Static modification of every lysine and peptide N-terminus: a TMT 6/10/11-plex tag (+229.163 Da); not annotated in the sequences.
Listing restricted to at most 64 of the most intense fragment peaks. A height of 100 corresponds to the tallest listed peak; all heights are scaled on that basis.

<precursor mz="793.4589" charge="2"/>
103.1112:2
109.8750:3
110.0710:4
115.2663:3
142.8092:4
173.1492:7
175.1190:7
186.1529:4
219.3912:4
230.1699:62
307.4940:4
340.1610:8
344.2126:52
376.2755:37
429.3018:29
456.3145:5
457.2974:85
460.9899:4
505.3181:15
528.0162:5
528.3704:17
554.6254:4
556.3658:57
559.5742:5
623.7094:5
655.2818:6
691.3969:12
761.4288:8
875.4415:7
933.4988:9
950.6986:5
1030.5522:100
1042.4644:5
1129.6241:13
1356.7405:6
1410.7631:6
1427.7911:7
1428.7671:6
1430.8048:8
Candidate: NLVPGGQWEK
Confidence in the match: firm
Elemental formula: C67[13C]8H118N16[15N]2O19; Calculated mass: 1584.9030 Da; Mass error: +0.2 ppm; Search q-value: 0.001
Explained peaks: {"y1 +K": 376.2755, "y2 +E": 505.3181, "y3 +W": 691.3969, "y6 +GGQ": 933.4988, "y7 +P": 1030.5522, "y8 +V": 1129.6241, "b1 +N": 344.2126, "b2 +L": 457.2974, "b3 +V": 556.3658, "a2": 429.3018, "a3": 528.3704, "int(PGGQ)": 340.1610, "int(PGGQWE)": 655.2818, "whole tag": 230.1699}

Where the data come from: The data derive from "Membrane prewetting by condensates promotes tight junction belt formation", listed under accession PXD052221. The specimen is from Canis lupus familiaris. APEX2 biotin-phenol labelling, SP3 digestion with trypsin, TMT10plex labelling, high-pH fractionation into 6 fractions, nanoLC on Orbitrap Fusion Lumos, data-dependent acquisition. The sample: strain: MDCK-II. Digested with trypsin. Spectrometer: Orbitrap Fusion Lumos.